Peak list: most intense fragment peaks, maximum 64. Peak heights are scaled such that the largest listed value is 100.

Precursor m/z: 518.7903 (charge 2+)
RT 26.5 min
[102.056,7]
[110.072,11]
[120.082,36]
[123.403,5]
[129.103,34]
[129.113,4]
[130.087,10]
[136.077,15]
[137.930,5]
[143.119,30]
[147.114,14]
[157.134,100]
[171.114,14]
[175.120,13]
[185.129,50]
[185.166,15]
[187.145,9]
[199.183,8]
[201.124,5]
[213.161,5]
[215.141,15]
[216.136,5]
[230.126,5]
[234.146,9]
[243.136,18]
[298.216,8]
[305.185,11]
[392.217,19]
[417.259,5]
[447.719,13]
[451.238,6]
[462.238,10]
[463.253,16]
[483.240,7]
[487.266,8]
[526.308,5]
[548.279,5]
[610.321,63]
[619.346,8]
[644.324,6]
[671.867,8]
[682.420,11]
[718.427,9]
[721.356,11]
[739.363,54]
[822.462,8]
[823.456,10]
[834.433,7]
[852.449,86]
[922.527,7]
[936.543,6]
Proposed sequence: AILEFASASK (very high)
Elemental formula: C47H77N11O15
Calculated monoisotopic mass: 1035.5601 Da
Intensity explained: 67%
Protein: Dissimilatory sulfite reductase D (DsrD) (SAMN02745219_00874, A0A1M6DA61)
Location: 7-16
Precursor neutral mass: 1035.566 Da
Stretches of unproven order: A1-I2
Fragment annotation:
Imm-E 102.056
Imm-F 120.082
y1-18 129.103
y1-17 130.087
y1 147.114
a2 157.134
b2 185.129
int(LE-28) 215.141
y2-18 216.136
y2 234.146
int(LE) 243.136
b3 298.216
y3 305.185
y4 392.217
y5 463.253
y6 610.321
y7-18 721.356
y7 739.363
y8-18 834.433
y8 852.449

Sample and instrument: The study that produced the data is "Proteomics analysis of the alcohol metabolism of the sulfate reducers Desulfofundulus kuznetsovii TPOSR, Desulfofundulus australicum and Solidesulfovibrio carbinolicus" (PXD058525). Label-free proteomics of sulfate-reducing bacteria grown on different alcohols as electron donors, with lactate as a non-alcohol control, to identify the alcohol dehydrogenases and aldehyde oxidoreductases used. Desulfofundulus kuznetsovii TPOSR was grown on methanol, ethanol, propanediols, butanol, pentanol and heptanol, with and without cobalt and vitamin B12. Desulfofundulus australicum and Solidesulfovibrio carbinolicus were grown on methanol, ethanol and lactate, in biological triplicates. Recorded for this sample: material: cells; genotype: wild type; treatment: electron donor: methanol; dose: 20 mM; medium: sulfate basal medium with cobalt and vitamin B12; time: mid-exponential phase. Digestion enzyme: trypsin. Setup: Orbitrap Exploris 480, HCD.